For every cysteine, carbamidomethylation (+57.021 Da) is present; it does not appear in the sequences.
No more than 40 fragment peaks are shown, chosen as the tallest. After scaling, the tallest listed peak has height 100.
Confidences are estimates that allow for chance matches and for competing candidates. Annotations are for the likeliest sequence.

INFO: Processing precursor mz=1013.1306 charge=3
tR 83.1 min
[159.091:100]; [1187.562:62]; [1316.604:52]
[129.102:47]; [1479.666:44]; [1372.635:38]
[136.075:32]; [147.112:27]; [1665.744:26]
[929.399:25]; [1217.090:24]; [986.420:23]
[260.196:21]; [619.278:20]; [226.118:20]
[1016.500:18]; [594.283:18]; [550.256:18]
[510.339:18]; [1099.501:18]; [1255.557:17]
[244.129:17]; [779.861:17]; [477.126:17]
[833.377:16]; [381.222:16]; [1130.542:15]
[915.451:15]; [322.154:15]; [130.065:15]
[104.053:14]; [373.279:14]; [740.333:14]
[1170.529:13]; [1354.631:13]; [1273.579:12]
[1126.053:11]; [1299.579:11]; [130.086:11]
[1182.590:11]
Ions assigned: [(147.112, "y1 +K"), (260.196, "y2 +L"), (373.279, "y3 +L"), (510.339, "y4 +H"), (915.451, "y7 +CNM"), (1016.500, "y8 +T"), (1130.542, "y9 +N"), (1187.562, "y10 +G"), (594.283, "y10++"), (1316.604, "y11 +E"), (1479.666, "y12 +Y"), (740.333, "y12++"), (1665.744, "y13 +W"), (833.377, "y13++"), (1217.090, "y21++"), (477.126, "b4"), (929.399, "b8"), (986.420, "b9 +G"), (1099.501, "b10 +I"), (550.256, "b10++"), (1273.579, "b12 +SS"), (1372.635, "b13 +V"), (779.861, "b14++ +W"), (129.102, "y1-H2O"), (130.086, "y1-NH3"), (1170.529, "y10-NH3"), (1299.579, "y11-NH3"), (1255.557, "b12-H2O"), (1354.631, "b13-H2O"), (226.118, "int PQ"), (244.129, "int DK"), (104.053, "imm. M"), (136.075, "imm. Y"), (159.091, "imm. W")]
Assignment: DDMDKPQVGISSVWYEGNTCNMHLLK
Est. probability: 0.99
Modified residues: only the fixed ones
Molecular formula: C130H201N35O43S3
Theoretical neutral mass: 3036.3780 Da
Share of listed intensity explained: 91%
Bond coverage: 17 of 25
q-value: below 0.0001
Residues the ladder does not order: D1-D4, P6-V8, C20-M22

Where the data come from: The sample derives from Marchantia polymorpha. Sample conditions: run type: fraction series; material: thallus with rhizoids; pooled conditions: Tak-1, Tak-2, Mpfer-1, Mpmri-1; extract: strong cation exchange fractionation; fraction: SCX fraction 8. Enzymatic digestion was performed using trypsin. Tandem mass spectra were obtained on Q Exactive Plus by means of HCD fragmentation.